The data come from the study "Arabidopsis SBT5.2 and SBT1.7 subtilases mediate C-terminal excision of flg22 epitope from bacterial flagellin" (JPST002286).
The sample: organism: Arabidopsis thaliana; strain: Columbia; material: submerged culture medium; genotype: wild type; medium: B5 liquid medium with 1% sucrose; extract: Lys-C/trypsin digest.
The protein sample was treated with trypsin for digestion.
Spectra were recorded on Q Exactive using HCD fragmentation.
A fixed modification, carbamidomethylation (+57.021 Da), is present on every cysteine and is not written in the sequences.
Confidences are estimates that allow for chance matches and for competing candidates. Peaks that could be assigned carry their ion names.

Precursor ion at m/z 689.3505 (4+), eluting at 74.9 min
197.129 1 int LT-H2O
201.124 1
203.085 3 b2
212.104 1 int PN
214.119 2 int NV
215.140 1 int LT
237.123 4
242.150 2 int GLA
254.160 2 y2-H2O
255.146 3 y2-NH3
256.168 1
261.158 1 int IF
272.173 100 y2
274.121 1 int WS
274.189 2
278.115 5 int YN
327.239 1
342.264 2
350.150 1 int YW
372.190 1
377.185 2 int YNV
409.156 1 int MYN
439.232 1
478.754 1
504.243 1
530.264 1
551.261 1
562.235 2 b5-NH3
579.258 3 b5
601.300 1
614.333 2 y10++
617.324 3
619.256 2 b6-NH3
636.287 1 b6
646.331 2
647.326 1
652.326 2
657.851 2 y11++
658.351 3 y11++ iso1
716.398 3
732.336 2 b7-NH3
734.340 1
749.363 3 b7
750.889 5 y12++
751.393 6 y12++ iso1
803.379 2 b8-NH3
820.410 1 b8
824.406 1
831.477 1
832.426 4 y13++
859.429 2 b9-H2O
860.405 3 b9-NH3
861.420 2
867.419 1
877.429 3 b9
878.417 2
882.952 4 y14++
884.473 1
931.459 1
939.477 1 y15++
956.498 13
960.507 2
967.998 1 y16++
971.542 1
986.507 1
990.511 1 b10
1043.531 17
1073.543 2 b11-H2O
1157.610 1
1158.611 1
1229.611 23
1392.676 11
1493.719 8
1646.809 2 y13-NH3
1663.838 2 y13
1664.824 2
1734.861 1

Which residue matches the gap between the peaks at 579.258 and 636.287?
The separation is 57.029, consistent with glycine (G) at residue mass 57.021.

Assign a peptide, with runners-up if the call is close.
AMYNVGLAGLTYWSPNVNIFRDPR - near certain

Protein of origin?
Beta-D-xylosidase 4 (BXL4, Q9FLG1, Arabidopsis thaliana), residues 158 to 181 (shared; other genes: 4).

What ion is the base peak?
mz=272.173; ion=y2; description=the last 2 residues (PR), charge 1+

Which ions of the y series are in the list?
y2, y10, y11, y12, y13, y14, y15 and y16.

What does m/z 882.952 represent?
m/z 882.952 is y14++: the last 14 residues (TYWSPNVNIFRDPR), charge 2+.